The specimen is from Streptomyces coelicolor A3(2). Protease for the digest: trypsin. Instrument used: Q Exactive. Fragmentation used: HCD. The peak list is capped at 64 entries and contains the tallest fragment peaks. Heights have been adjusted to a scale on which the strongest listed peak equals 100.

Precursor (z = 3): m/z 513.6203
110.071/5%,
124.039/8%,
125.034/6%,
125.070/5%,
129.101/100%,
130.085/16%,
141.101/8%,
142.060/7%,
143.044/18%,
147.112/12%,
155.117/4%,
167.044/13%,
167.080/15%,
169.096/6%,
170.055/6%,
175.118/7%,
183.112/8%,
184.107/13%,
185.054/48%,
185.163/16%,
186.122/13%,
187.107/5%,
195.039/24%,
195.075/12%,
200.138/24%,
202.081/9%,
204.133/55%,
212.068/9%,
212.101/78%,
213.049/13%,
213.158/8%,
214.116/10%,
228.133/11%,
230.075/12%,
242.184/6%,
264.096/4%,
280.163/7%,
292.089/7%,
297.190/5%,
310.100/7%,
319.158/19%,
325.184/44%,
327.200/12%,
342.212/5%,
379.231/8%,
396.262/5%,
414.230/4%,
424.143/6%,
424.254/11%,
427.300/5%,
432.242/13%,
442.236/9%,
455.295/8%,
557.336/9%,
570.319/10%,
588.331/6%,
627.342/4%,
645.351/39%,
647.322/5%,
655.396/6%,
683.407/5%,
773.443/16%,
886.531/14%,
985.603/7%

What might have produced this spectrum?
DNPNLVIKGGVLDGK
Confidence in the match: very strong, 99%

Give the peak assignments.
| m/z | ion |
|---|---|
| 129.101 | y1-H2O |
| 130.085 | y1-NH3 |
| 147.112 | y1 |
| 186.122 | y2-H2O |
| 187.107 | y2-NH3 |
| 202.081 | a2 |
| 204.133 | y2 |
| 213.049 | b2-NH3 |
| 214.116 | internal-GGV |
| 230.075 | b2 |
| 310.100 | b3-NH3 |
| 319.158 | y3 |
| 325.184 | internal-PNL |
| 327.200 | internal-NLV |
| 342.212 | internal-KGGV |
| 414.230 | y4-H2O |
| 424.143 | b4-NH3 |
| 424.254 | internal-PNLV |
| 432.242 | y4 |
| 570.319 | y6-H2O |
| 588.331 | y6 |
| 627.342 | y7-H2O |
| 645.351 | y7 |
| 655.396 | y13²⁺ |
| 773.443 | y8 |
| 886.531 | y9 |
| 985.603 | y10 |

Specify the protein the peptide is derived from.
Large ribosomal subunit protein uL10 (rplJ, P41103), residues 99 to 113.